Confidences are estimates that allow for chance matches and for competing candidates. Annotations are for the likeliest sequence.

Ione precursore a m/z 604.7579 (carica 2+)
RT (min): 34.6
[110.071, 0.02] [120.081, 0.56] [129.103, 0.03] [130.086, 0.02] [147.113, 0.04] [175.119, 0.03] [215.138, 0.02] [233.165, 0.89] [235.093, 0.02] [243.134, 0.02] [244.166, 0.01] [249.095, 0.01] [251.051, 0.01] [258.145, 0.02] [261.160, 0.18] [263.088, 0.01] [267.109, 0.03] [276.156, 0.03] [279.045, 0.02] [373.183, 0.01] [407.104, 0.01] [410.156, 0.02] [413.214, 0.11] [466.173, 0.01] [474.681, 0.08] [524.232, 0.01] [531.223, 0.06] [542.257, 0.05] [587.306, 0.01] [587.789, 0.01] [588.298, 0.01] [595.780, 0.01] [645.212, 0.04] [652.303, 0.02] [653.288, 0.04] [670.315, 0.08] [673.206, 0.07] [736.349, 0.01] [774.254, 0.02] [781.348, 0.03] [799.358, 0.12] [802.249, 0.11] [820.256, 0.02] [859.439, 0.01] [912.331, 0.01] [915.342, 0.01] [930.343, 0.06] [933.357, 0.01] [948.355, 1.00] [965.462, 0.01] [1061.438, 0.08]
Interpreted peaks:
y7+ 948.355
a2+ 233.165
immonium F 120.081
b2+ 261.160
y6+ 799.358
y3+ 413.214
y8+ 1061.438
y5+ 670.315
y7++ 474.681
y7-H2O+ 930.343
y8++ 531.223
y4+ 542.257
y1+ 147.113
y5-NH3+ 653.288
y2+ 276.156
int(EH) 267.109
y6-H2O+ 781.348
y1-H2O+ 129.103
immonium H 110.071
y1-NH3+ 130.086
y5-H2O+ 652.303
y2-H2O+ 258.145
int(C[Methylthio]E) 279.045
b3+ 410.156
int(IC[Methylthio]-CO) 235.093
y7-NH3++ 466.173
b7+ 933.357
int(C[Methylthio]E-CO) 251.051
int(C[Methylthio]EQ) 407.104
b7-H2O+ 915.342
int(IC[Methylthio]) 263.088
Peptide: FIC[Methylthio]EQEHEK (confidence 0.99)
PTMs: methylthio (MMTS) blocking on C3
Formula: C51H77N13O17S2
Calculated monoisotopic mass: 1207.5002 Da
Precursor mass error: +0.9 ppm
Explained intensity: 88%
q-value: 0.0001
From protein: Heat shock protein 105 kDa (Hsph1, Q66HA8)
Stretches of unproven order: none

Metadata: The specimen is from Rattus norvegicus. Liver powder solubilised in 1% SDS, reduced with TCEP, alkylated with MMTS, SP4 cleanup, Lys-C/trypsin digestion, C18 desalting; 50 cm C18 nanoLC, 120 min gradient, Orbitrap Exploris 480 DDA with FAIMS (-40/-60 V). Recorded for this sample: strain: BXH6 recombinant inbred; material: liver; genotype: Tuft1 nonsense mutant. Protein cleavage by trypsin. The peptide ions were fragmented by HCD; the mass spectrometer was Orbitrap Exploris 480.